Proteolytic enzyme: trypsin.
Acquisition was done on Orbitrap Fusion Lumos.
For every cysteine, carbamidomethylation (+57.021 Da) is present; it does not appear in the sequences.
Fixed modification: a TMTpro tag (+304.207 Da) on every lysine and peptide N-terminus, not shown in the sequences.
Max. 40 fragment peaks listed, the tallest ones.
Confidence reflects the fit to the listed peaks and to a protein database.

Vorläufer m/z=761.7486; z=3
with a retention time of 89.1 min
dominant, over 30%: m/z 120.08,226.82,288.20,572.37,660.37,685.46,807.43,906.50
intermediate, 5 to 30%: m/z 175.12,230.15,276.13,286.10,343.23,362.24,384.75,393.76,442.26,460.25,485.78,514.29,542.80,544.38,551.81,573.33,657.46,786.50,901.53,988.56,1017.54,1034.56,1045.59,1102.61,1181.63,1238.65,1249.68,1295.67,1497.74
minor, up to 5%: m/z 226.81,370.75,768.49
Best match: GPILTDSGGFQVFSLGDIR (confidence 0.99)
Measured neutral mass: 2282.224 Da; Stretches of unproven order: P2-I3, G16-D17
Peak identities: 120.08 [imm. F], 175.12 [y1], 276.13 [int(FQ)], 288.20 [y2], 362.24 [b1], 460.25 [y4], 544.38 [a3], 572.37 [b3], 573.33 [y5], 657.46 [a4], 660.37 [y6], 685.46 [b4], 768.49 [b5-H2O], 786.50 [b5], 807.43 [y7], 901.53 [b6], 906.50 [y8], 988.56 [b7], 1017.54 [y9-NH3], 1034.56 [y9], 1045.59 [b8], 1102.61 [b9], 1181.63 [y10], 1238.65 [y11], 1249.68 [b10], 1295.67 [y12], 1497.74 [y14]